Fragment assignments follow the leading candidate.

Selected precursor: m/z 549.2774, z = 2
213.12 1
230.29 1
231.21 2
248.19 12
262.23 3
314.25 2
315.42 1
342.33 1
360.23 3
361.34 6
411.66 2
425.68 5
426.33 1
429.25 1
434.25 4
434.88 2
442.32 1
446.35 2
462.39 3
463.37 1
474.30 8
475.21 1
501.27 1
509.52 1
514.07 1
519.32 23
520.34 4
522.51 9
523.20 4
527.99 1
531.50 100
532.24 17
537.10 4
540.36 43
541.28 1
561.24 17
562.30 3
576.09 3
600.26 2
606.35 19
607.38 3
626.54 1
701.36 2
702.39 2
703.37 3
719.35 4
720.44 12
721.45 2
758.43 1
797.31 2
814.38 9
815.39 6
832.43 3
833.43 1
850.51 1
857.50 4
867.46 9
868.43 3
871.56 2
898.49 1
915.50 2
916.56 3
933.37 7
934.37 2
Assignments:
- y2, 248.19
- b3-H2O, 360.23
- y3, 361.34
- y8++, 434.25
- y4, 462.39
- y4 isotope, 463.37
- b4-H2O, 474.30
- y5, 519.32
- y5 isotope, 520.34
- precursor-H2O++, 540.36
- b5-H2O, 561.24
- y6, 606.35
- y6 isotope, 607.38
- y7-NH3, 703.37
- b7-H2O, 719.35
- y7, 720.44
- y7 isotope, 721.45
- b8-H2O, 832.43
- y8, 867.46
- y8 isotope, 868.43
- b9-H2O, 933.37
Best candidate: ETFNSGTITK (0.99)
Modified residues: none; Monoisotopic mass: 1096.5401 Da; Mass error: +0.2 ppm; Backbone bonds with an ion: 7 of 9; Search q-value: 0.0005

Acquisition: The study covers Bathymodiolus thermophilus and Bathymodiolus azoricus. Recorded for this sample: material: gill tissue. The digesting enzyme was trypsin. Fragment tolerance: 0.5 m/z.